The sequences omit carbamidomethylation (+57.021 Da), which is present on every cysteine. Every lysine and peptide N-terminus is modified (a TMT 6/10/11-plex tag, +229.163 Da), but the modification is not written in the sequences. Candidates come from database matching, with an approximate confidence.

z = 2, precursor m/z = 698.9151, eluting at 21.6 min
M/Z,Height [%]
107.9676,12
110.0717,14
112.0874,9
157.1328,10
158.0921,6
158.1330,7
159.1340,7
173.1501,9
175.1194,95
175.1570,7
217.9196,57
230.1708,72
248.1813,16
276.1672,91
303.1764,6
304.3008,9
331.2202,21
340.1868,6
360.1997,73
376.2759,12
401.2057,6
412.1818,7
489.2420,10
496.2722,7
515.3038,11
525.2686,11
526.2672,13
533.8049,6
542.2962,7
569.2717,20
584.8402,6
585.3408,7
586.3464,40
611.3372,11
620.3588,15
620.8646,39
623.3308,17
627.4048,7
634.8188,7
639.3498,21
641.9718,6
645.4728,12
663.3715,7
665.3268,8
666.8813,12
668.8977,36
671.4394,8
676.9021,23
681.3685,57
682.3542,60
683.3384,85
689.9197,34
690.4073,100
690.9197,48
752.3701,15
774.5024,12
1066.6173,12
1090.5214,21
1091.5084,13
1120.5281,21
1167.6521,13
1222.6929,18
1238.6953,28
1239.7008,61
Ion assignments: {"y1": 175.1194, "y3": 645.4728, "y4": 774.5024, "y6": 1066.6173, "y6++": 533.8049, "b1": 331.2202, "b3": 623.3308, "b4": 752.3701, "b6": 1222.6929, "y1-NH3": 158.0921, "precursor-H2O++": 689.9197, "precursor-NH3++": 690.4073, "R-NH3 immonium": 112.0874, "cleaved tag": 230.1708}
Possible sequences:
#1 TYEELKR, moderate

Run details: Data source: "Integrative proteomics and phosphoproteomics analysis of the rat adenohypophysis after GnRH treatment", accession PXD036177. Organism: Rattus norvegicus. Sample details: material: adenohypophysis; multiplexed conditions: negative control and GnRH (gonadorelin) treated. Proteolysis: trypsin. Acquisition: HCD on Q Exactive HF.